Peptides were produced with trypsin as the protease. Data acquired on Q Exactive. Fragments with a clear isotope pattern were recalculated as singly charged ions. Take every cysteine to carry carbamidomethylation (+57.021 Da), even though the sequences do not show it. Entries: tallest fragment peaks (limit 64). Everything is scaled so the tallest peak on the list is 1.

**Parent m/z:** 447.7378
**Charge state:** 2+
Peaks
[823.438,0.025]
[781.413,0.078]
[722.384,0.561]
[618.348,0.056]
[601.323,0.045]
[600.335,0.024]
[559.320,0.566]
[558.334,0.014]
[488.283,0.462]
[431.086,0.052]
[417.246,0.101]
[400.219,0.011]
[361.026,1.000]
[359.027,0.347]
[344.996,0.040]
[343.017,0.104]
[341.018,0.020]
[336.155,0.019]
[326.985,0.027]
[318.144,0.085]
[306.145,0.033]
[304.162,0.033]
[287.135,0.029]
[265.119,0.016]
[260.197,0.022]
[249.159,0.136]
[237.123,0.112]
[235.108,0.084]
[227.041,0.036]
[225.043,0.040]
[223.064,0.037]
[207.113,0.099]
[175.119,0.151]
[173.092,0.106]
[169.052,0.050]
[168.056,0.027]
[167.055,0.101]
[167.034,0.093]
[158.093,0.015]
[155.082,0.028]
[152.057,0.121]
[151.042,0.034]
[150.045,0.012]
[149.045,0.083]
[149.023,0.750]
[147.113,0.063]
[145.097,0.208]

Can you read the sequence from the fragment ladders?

Precursor record: m/z 447.7378 | charge 2+ | neutral mass 893.461 Da.

The y series is read from the C-terminus and starts from water plus a proton (19.018):
y1 175.119: +156.101 = R
y2 304.162: +129.043 = maybe E
y3 417.246: +113.084 = L/I
y4 488.283: +71.037 = A
y5 559.320: +71.037 = A
y6 722.384: +163.064 = Y
y7 823.438: +101.054 = T
Subtracting the last y ion from MH+: 71.03 = A

b ions in order from the N-terminus, measured from a proton (1.007):
b2 173.092: +172.085 = maybe A + T; order not shown
b3 336.155: +163.063 = Y

Result: ATYAAL[129.043]R, incomplete where a mass is shown. Leu and Ile weigh the same, so both are written L.

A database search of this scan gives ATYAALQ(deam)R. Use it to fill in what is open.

129.043 = Q(deam) (calculated 129.043)
Total: 893.461 Da calculated, 893.461 Da from the precursor.

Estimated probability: 0.99
Fragment annotation: 145.097 is a2, 155.082 is b2-H2O, 158.093 is y1-NH3, 173.092 is b2, 175.119 is y1, 287.135 is y2-NH3, 304.162 is y2, 306.145 is int(YAA), 318.144 is b3-H2O, 336.155 is b3, 400.219 is y3-NH3, 417.246 is y3, 488.283 is y4, 559.320 is y5, 722.384 is y6, 823.438 is y7